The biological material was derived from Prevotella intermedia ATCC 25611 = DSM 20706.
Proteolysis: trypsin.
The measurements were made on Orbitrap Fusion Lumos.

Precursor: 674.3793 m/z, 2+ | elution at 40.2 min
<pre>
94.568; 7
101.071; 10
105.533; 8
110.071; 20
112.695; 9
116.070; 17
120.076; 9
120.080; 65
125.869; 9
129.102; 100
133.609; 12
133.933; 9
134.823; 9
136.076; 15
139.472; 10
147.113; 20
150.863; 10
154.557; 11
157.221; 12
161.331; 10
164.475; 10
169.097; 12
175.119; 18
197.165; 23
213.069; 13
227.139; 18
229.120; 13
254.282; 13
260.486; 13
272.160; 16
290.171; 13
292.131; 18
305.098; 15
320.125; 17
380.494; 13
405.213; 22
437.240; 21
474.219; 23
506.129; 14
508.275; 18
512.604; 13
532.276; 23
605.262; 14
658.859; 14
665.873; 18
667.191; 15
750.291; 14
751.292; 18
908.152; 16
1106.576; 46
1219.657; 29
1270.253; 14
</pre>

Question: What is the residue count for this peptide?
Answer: 11 residues in total.

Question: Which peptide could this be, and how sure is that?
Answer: KIENELLAFE[Methyl]K (90%)

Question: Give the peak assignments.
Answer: 147.11 (y1), 290.17 (y2), 437.24 (y3), 508.28 (y4), 1106.58 (y9), 1219.66 (y10), 129.10 (y1-H2O), 272.16 (y2-H2O), 665.87 (parent-NH3++), 120.08 (imm. F)

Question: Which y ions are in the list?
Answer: y1, y2, y3, y4, y9 and y10.

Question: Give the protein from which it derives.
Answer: Gliding motility protein GldN (CTM58_06750, A0A2M8TV36), residues 272 to 282 (not unique: other genes encoding it, 10).

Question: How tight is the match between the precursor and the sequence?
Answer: Against the calculated m/z of 674.3796, the error is -0.4 ppm.